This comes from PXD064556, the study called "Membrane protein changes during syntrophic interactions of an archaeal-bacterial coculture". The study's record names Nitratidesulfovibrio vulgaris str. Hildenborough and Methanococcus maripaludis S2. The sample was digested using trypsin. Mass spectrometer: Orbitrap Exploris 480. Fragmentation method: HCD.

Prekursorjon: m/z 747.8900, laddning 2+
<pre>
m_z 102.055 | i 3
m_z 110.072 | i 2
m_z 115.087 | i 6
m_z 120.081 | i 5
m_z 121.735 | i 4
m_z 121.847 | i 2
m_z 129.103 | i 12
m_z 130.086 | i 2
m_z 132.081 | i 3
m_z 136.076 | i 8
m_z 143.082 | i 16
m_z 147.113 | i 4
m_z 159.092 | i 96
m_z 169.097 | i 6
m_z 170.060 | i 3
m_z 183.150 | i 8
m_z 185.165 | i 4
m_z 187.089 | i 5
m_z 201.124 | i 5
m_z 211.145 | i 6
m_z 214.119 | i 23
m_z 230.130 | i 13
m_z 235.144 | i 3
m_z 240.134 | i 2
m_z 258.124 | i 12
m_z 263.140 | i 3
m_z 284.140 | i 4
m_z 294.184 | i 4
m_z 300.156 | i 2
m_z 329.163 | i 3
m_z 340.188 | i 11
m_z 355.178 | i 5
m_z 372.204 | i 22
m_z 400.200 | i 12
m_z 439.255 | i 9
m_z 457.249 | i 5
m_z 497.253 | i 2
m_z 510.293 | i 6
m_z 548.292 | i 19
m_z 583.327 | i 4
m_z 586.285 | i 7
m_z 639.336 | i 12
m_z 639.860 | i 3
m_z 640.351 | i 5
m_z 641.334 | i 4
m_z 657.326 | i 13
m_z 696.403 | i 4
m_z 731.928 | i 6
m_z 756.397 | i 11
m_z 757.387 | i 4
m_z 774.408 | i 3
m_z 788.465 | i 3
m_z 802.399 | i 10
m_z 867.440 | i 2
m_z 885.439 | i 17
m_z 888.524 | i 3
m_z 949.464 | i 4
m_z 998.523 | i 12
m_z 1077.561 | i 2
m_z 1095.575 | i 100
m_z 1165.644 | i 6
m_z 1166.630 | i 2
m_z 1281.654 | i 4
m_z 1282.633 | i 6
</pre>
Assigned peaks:
  147.11 y1 +K
  294.18 y2 +F
  457.25 y3 +Y
  586.29 y4 +E
  657.33 y5 +A
  756.40 y6 +V
  885.44 y7 +E
  998.52 y8 +L
  1095.58 y9 +P
  548.29 y9^2+
  1281.65 y10 +W
  641.33 y10^2+
  143.08 b2 +AA
  214.12 b3 +A
  400.20 b4 +W
  497.25 b5 +P
  129.10 y1-H2O
  130.09 y1-NH3
  1077.56 y9-H2O
  115.09 a2
  372.20 a4
  183.15 int(PL-CO)
  211.15 int(PL)
  230.13 int(AW-CO)
  258.12 int(AW)
  284.14 int(WP)
  300.16 int(EVA)
  329.16 int(AAW)
  340.19 int(PLE)
  355.18 int(AWP)
  439.26 int(PLEV)
  510.29 int(PLEVA)
  639.34 int(PLEVAE)
  102.06 E immonium
  120.08 F immonium
  136.08 Y immonium
  159.09 W immonium
Top hit: AAAWPLEVAEYFK [secure]
Molecular formula: C73H103N15O19
Theoretical neutral mass: 1493.7555 Da
Precursor error: +6.7 ppm
Matched intensity: 82%
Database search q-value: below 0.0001
Order not fixed by the main ion series: none